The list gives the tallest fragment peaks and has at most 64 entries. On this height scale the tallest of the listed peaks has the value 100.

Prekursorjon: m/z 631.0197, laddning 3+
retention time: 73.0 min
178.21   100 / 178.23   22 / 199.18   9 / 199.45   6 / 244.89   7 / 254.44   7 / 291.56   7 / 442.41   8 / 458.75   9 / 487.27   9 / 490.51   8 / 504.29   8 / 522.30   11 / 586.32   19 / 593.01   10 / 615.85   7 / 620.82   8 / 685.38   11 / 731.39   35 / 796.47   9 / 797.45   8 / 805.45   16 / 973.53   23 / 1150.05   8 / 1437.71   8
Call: HALVTPWLK(+114.04)GDILGEK
Reliability: 90%
Mods: a diglycine remnant of ubiquitin on K9
Protein: E3 ubiquitin-protein ligase listerin (LTN1, O94822)
Position in protein: 729-744
Organism: Homo sapiens
Residues whose order the peaks leave open: H1-T5, P6-W7, G10-K16
Fragment assignments: y7 (731.39) | y8 +K(+114.04) (973.53) | y8^2 (487.27) | y11^2 +PWL (685.38) | b5 (522.30) | b7 +PW (805.45) | b5-H2O (504.29)

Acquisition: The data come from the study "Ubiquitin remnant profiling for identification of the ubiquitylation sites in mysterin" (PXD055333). Organism of origin: Homo sapiens. Conditions of this sample: strain: HEK293T; material: cells; extract: K-ε-GG ubiquitin remnant peptide enrichment. The sample was digested using trypsin. Tandem mass spectra were obtained on Orbitrap Fusion Lumos by means of HCD fragmentation.